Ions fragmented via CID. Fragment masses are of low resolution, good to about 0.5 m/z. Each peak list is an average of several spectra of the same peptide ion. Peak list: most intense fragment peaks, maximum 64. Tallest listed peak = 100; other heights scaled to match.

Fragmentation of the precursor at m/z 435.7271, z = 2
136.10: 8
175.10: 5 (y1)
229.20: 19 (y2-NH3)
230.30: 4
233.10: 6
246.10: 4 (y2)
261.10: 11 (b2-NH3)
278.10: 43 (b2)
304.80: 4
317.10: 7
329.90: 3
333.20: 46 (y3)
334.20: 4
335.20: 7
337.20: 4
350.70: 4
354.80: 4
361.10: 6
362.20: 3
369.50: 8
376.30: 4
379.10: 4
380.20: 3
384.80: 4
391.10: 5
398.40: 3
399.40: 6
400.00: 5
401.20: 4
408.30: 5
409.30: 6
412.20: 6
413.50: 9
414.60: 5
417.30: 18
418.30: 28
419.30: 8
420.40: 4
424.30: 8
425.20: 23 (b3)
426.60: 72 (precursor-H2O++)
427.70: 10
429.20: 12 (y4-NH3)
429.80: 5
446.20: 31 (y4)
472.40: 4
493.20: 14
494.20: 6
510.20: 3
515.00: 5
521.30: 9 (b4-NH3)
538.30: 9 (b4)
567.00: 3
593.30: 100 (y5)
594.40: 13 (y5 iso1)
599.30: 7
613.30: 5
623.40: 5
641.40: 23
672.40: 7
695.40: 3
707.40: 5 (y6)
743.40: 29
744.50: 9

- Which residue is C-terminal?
  R (arginine).

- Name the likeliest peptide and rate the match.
  YNFISAR, probability 0.99

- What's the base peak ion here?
  The peak at m/z 593.30 is y5: the last 5 residues (FISAR), charge 1+.

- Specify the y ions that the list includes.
  y1, y2, y3, y4, y5 and y6.

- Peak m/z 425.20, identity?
  Assignment for m/z 425.20: b3, i.e. the first 3 residues (YNF), charge 1+.